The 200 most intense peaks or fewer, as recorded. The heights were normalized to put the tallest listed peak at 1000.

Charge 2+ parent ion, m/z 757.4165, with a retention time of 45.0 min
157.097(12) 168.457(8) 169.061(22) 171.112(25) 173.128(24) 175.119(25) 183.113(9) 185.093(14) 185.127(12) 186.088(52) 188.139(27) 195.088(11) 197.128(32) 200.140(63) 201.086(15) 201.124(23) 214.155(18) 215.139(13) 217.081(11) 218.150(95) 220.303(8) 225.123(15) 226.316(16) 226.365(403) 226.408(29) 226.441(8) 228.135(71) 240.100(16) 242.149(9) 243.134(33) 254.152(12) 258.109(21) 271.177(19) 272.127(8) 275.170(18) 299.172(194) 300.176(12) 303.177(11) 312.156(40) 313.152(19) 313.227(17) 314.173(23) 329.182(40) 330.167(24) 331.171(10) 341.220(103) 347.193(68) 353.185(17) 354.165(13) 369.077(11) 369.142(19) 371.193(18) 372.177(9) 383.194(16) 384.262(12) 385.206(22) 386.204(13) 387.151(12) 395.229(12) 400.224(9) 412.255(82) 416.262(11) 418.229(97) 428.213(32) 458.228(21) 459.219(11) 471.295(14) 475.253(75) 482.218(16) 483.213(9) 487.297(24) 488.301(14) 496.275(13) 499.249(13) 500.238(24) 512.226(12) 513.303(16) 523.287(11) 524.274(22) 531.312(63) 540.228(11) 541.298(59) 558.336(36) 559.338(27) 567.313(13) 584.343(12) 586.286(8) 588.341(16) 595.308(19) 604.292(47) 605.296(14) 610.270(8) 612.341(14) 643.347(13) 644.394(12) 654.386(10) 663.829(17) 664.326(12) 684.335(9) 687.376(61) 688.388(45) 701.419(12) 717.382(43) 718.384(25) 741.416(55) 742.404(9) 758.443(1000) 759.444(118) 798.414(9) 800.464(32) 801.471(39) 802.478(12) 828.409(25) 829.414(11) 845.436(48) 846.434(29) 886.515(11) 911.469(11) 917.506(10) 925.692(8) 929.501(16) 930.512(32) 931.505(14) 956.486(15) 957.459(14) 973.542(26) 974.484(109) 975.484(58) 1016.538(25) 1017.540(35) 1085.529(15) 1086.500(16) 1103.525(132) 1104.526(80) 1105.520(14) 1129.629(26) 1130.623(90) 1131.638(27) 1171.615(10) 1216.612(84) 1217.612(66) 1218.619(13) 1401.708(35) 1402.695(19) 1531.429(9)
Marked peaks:
- y1 +R, 175.119
- y2 +Q, 303.177
- y3 +L, 416.262
- y4 +A, 487.297
- y5 +A, 558.336
- y6 +E, 687.376
- y7 +L, 800.464
- y8 +E, 929.501
- y9 +S, 1016.538
- y10 +L, 1129.629
- b2 +AN, 186.088
- b9, 956.486
- y5-NH3, 541.298
- b2-NH3, 169.061
- b3-NH3, 240.100
- b6-H2O, 567.313
- y4 M+1, 488.301
- y5 M+1, 559.338
Match: ANAKLSELEAALQR
Confidence in the match: 90%
Competing matches: none in contention
Share of listed intensity explained: 9%
Cleavages seen: 11 of 13
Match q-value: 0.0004
Protein: Keratin, type II cytoskeletal 8 (KRT8, P05787)
Protein's organism: Homo sapiens
Precursor neutral mass: 1512.818 Da
Termini: one end was not made by the enzyme

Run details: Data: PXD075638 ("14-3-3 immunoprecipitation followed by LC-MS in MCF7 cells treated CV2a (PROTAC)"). The biological material was derived from Homo sapiens. Sample conditions: strain: MCF7; material: cells; extract: pan-14-3-3 immunoprecipitation. Proteins were subjected to digestion with trypsin. Acquisition: HCD on Orbitrap Exploris 480.